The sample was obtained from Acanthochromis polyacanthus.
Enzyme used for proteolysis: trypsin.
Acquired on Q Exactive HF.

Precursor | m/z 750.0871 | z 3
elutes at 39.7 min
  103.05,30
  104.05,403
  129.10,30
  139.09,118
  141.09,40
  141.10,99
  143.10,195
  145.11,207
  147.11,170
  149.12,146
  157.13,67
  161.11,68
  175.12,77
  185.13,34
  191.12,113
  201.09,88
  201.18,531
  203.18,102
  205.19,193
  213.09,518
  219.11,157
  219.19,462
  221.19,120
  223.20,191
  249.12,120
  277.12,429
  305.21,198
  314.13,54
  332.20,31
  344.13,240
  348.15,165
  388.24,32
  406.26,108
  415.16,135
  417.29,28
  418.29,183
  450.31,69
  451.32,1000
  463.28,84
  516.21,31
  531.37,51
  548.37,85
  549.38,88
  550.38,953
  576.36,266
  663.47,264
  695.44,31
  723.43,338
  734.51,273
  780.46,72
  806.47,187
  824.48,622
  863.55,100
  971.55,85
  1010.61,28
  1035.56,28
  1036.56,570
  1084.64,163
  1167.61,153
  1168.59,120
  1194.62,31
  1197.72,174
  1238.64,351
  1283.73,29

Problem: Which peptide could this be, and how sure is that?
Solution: (+304.21)-TGLFTPDMAFEAIVK(+304.21)
Estimated confidence: 0.99

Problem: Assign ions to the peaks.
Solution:
* 104.05 = imm M
* 157.13 = internal-AI-CO
* 185.13 = internal-AI
* 191.12 = internal-AF-CO
* 201.09 = internal-EA
* 213.09 = internal-PD
* 219.11 = internal-AF
* 249.12 = internal-FT
* 277.12 = internal-FE
* 305.21 = intact tag
* 314.13 = internal-TPD
* 344.13 = internal-PDM
* 348.15 = internal-AFE
* 406.26 = b1+
* 415.16 = internal-PDMA
* 451.32 = y1+
* 463.28 = b2+
* 548.37 = a3+
* 550.38 = y2+
* 576.36 = b3+
* 663.47 = y3+
* 695.44 = a4+
* 723.43 = b4+
* 734.51 = y4+
* 806.47 = b5-H2O+
* 824.48 = b5+
* 863.55 = y5+
* 1010.61 = y6+
* 1036.56 = b7+
* 1167.61 = b8+
* 1238.64 = b9+

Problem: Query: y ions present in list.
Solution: y1, y2, y3, y4, y5 and y6.

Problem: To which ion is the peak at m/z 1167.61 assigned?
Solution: The ion at m/z 1167.61 is b8+, corresponding to the first 8 residues (TGLFTPDM), charge 1+.

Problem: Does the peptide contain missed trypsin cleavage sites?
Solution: There are none.

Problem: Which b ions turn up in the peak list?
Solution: b1, b2, b3, b4, b5, b7, b8 and b9.